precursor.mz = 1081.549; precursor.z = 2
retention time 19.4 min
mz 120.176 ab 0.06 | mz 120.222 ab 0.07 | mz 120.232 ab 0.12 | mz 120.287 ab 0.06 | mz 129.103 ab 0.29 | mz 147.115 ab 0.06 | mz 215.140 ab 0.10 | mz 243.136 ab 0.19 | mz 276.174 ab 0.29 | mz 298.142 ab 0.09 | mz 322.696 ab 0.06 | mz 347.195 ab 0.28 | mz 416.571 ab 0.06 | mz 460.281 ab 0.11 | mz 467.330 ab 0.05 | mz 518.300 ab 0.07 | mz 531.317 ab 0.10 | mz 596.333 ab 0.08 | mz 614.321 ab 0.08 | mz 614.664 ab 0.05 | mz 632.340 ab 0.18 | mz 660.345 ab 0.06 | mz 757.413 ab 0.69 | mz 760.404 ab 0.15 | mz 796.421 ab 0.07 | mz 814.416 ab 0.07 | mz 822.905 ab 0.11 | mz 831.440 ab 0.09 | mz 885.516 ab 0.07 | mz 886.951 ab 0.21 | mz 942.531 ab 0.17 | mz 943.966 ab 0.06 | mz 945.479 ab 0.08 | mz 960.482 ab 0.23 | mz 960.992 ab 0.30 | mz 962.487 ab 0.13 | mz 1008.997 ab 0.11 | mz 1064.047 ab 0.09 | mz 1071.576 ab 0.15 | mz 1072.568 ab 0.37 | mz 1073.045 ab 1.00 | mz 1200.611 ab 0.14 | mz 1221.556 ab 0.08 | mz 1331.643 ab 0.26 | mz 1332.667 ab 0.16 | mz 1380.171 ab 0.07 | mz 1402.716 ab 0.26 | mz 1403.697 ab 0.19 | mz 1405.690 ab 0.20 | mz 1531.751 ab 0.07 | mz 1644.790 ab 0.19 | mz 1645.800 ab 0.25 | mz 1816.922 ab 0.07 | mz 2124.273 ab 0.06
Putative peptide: EIFKNQAMEEGKPEAIAEK
ID confidence: firm, 99%
Next best: none found
Modifications: none
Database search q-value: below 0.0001
Measured neutral mass: 2161.083 Da
Residues whose order the peaks leave open: E1-I2, P13-E14
Marked peaks:
129.103: y1-H2O
147.115: y1
215.140: a2
243.136: b2
276.174: FK internal
298.142: PEA internal
347.195: y3
460.281: y4
518.300: b4
531.317: y5
632.340: b5
757.413: y7
760.404: b6
814.416: b7-NH3
822.905: y15++
831.440: b7
885.516: y8
886.951: y16++
942.531: y9
943.966: b17++
960.482: y17++
960.992: y17++ iso1
962.487: b8
1071.576: y10
1073.045: precursor-NH3++
1200.611: y11
1331.643: y12
1402.716: y13
1405.690: b12
1644.790: y15
1645.800: y15 iso1

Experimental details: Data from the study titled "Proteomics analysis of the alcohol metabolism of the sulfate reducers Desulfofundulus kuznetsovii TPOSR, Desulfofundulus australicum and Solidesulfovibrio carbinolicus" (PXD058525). Recorded for this sample: material: cells; genotype: wild type; treatment: electron donor: methanol; dose: 20 mM; medium: sulfate basal medium with cobalt and vitamin B12; time: mid-exponential phase. Digestion was done with trypsin. The instrument was Orbitrap Exploris 480, and the fragmentation method was HCD.